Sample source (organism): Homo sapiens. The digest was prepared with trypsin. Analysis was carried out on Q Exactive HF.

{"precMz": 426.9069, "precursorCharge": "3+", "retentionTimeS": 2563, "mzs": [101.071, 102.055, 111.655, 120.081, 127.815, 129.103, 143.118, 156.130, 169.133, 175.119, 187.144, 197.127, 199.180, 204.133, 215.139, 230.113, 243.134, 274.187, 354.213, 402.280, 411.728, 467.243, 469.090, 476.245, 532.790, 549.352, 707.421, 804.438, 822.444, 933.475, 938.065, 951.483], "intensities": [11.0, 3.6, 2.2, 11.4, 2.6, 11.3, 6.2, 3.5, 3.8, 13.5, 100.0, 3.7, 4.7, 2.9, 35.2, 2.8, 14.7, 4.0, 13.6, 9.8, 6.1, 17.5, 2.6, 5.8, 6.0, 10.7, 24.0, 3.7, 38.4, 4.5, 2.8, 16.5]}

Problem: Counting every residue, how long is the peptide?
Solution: 11 residues in total.

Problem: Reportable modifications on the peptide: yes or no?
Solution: Nope.

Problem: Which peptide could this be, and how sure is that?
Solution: TLLEDGTFKVR
Assignment confidence: confident, 99%
Next best: n/a

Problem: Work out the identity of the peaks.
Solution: 102.055 -> Imm-E, 120.081 -> Imm-F, 175.119 -> y1, 187.144 -> a2, 197.127 -> b2-18, 215.139 -> b2, 243.134 -> int(LE), 274.187 -> y2, 354.213 -> y6^2+, 402.280 -> y3, 411.728 -> y7^2+, 467.243 -> y8-18^2+, 476.245 -> y8^2+, 532.790 -> y9^2+, 549.352 -> y4, 707.421 -> y6, 804.438 -> y7-18, 822.444 -> y7, 933.475 -> y8-18, 951.483 -> y8

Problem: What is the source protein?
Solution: NmrA-like family domain-containing protein 1 (NMRAL1, Q9HBL8), residues 23 to 33.

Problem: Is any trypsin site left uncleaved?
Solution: Yes; the enzyme missed 1, after K9.

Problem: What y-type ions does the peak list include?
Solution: y1, y2, y3, y4, y6, y7, y8 and y9.

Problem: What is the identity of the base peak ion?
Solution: m/z 187.144 is due to a2, that is, the first 2 residues (TL), charge 1+, minus CO.